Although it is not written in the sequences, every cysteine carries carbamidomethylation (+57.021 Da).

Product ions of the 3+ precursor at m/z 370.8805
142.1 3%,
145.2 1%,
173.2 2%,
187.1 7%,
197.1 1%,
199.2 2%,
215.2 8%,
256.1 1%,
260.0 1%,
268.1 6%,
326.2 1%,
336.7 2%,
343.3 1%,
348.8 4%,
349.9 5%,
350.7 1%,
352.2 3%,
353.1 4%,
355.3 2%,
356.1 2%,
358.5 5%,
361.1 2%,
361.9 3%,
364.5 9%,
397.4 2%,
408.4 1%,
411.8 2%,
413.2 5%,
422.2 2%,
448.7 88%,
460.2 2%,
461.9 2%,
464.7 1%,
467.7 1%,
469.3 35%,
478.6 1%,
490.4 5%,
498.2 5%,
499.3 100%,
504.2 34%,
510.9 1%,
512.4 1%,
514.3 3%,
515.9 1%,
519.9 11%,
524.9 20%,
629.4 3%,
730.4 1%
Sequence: ITAFR[+10.0083]DELK[+8.0142] [99%]
Mods: a heavy SILAC label on R5 and a heavy SILAC label on K9; Elemental formula: C37[13C]12H81N7[15N]6O15; Error: -0.3 ppm; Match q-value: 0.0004; Source protein: Haloacid dehalogenase-like hydrolase (NWMN_2054, A0A0H3K9Q4); Position in protein: 175-183; Neutral mass: 1109.620 Da; Residues whose order the peaks leave open: A3-K9
What each peak is:
448.7 y7++
499.3 y8++
215.2 b2+
490.4 y8-H2O++
348.8 b6-H2O++
187.1 a2+

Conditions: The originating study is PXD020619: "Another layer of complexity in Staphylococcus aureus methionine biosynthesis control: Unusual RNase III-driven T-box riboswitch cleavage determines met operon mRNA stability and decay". The specimen is from Staphylococcus aureus subsp. aureus str. Newman. Digested with trypsin. Frag. method: CID. Fragment masses are of low resolution, good to about 0.5 m/z.